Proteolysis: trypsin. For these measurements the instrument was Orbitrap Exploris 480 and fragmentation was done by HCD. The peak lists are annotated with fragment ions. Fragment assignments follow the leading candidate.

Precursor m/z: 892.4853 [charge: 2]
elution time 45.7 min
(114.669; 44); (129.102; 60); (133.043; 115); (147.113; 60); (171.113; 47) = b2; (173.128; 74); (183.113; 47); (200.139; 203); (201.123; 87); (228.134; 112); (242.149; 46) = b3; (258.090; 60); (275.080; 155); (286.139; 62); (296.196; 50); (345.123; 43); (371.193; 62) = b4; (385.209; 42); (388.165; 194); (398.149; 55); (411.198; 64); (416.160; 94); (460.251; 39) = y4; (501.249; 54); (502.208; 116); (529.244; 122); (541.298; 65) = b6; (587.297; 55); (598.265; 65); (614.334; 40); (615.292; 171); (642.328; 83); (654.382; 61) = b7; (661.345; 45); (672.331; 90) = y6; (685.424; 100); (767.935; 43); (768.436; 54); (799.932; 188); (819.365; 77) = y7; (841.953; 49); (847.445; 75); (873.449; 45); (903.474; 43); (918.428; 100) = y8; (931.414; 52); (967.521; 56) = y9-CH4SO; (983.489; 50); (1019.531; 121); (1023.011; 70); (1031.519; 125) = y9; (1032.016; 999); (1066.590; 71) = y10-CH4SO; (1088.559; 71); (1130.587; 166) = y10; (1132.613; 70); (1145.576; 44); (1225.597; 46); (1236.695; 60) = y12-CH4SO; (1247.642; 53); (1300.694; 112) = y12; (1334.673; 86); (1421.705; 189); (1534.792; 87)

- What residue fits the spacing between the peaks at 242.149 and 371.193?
  The distance between the peaks is 129.044, which fits the residue mass of glutamate (E), 129.043.

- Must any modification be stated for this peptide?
  Yes, record oxidation on M11.

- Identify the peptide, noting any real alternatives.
  VAAELGIVLVM[+15.9949]PDTSPR
Assignment confidence: confident

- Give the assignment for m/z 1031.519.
  m/z 1031.519: y9, the last 9 residues (LVMPDTSPR), charge 1+.

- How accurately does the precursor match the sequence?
  Referenced to the computed m/z of 892.4848, the error is +0.6 ppm.